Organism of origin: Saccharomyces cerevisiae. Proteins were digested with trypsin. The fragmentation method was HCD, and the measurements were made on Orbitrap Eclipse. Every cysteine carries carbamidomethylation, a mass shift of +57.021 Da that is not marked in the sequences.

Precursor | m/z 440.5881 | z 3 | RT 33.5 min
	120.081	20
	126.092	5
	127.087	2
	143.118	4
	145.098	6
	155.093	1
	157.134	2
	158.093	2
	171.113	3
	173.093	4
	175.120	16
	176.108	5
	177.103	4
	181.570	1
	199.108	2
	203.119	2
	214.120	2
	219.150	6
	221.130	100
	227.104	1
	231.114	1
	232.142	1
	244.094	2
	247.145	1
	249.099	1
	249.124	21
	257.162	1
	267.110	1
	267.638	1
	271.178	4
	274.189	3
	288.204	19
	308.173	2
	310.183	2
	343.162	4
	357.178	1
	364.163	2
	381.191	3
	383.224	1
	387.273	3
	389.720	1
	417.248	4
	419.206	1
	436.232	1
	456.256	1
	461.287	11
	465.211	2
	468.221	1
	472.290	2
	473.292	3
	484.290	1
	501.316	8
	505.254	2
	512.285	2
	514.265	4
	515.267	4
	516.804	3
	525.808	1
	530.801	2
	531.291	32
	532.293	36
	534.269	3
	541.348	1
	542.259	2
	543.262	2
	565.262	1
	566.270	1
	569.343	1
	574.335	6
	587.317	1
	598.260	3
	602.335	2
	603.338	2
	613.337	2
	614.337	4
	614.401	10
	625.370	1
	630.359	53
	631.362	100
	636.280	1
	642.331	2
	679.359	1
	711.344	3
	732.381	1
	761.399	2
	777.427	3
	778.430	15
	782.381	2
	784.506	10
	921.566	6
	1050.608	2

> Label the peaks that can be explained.
mz,ion
126.092,imm K(ac)-NH3
143.118,imm K(ac)
145.098,a(2)
158.093,y(1)-NH3
173.093,b(2)
175.120,y(1)
257.162,y(2)-NH3
274.189,y(2)
383.224,y(9)^3
387.273,y(3)
461.287,y(7)^2
484.290,y(4)-NH3
501.316,y(4)
516.804,y(8)-H2O^2
525.808,y(8)^2
574.335,y(9)^2
614.401,y(5)
784.506,y(6)
921.566,y(7)
1050.608,y(8)

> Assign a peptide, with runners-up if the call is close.
ATPEHK(+42.01)LNIVR
Estimated confidence: 0.99
Further peaks fit a co-eluting peptide: TFVNEIR (2+), giving b(2) 249.124, y(2) 288.204, y(3) 417.248, y(4) 531.291, y(5) 630.359, y(6) 777.427